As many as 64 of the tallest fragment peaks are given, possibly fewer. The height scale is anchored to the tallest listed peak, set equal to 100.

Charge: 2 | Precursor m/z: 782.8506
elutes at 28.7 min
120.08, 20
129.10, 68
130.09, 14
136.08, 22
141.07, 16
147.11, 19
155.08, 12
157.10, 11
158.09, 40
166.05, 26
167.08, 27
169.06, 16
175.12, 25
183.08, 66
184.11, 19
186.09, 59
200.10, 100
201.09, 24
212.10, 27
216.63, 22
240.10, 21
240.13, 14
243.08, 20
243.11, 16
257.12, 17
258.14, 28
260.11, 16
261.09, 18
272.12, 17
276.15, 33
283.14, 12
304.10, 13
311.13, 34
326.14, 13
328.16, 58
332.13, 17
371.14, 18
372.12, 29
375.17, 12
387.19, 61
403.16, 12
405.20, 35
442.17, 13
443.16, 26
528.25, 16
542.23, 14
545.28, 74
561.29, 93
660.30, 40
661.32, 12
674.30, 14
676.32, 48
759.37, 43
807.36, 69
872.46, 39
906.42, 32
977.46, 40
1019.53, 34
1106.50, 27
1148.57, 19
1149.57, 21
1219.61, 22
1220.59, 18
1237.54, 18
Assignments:
129.10 → y1-H2O
130.09 → y1-NH3
147.11 → y1
157.10 → GV internal
183.08 → b2-NH3
200.10 → b2
201.09 → EA internal
243.08 → ME-H2O internal
257.12 → QQ internal
258.14 → y2-H2O
260.11 → QM internal
261.09 → ME internal
272.12 → DGV internal
276.15 → y2
304.10 → MDG internal
311.13 → b3-NH3
328.16 → b3
332.13 → MEA internal
387.19 → y3-H2O
405.20 → y3
442.17 → b4-NH3
561.29 → y5
674.30 → y12-H2O++
676.32 → y6
807.36 → y7
906.42 → y8
977.46 → y9
1106.50 → y10
1237.54 → y11
Top hit: AQQMEAVMDGVEEK
Certainty: very strong, 99%
Calculated monoisotopic mass: 1563.6909 Da
Precursor mass error: -2.7 ppm
Bonds covered: 11 of 13
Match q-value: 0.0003
Protein: NAD-specific glutamate dehydrogenase (AA0117_g5163, A0A177DJR7)
Observed mass: 1563.687 Da
Probable co-eluting peptide: NAGTAEFLVDQQNR/2 at m/z 781.88, with y1 175.12, b2 186.09, b3 243.11, y4 545.28, y5 660.30, y6 759.37, y7 872.46, y8 1019.53, y9 1148.57, y10 1219.61

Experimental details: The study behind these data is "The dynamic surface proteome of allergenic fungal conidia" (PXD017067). The sample: organism: Alternaria alternata; material: resting conidia. Protein cleavage by trypsin. The spectra were recorded on Q Exactive.